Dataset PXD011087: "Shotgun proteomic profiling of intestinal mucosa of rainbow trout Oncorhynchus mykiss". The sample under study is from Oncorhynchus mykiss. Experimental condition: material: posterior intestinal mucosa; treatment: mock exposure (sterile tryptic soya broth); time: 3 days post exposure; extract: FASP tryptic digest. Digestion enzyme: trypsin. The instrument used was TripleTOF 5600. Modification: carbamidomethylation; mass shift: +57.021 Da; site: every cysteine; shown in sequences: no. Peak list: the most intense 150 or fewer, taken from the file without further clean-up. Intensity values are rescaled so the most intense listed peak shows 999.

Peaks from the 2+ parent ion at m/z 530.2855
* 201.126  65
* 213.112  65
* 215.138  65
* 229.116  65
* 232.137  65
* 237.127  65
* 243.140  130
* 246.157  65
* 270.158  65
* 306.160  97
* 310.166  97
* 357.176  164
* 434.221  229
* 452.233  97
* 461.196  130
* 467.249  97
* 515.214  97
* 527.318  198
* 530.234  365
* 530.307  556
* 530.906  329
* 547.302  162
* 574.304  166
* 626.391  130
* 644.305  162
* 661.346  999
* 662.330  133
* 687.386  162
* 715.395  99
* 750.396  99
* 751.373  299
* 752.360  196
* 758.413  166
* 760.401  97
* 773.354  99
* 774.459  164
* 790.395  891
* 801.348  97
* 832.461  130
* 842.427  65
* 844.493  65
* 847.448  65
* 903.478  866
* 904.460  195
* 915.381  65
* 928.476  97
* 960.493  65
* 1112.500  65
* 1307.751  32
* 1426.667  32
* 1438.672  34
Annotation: y2 = 306.160, internal IEN = 357.176, y3 = 434.221, y7++ = 452.233, y4 = 547.302, y5 = 661.346, y6-NH3 = 773.354, y6 = 790.395, y7 = 903.478
Candidates, best first:
* GVIENIQMR: very strong, 99%
Modified residues: none
Elemental formula: C44H78N14O14S
Share of listed intensity explained: 40%
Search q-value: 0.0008
Observed mass: 1058.556 Da
Stretches of unproven order: G1-V2, M8-R9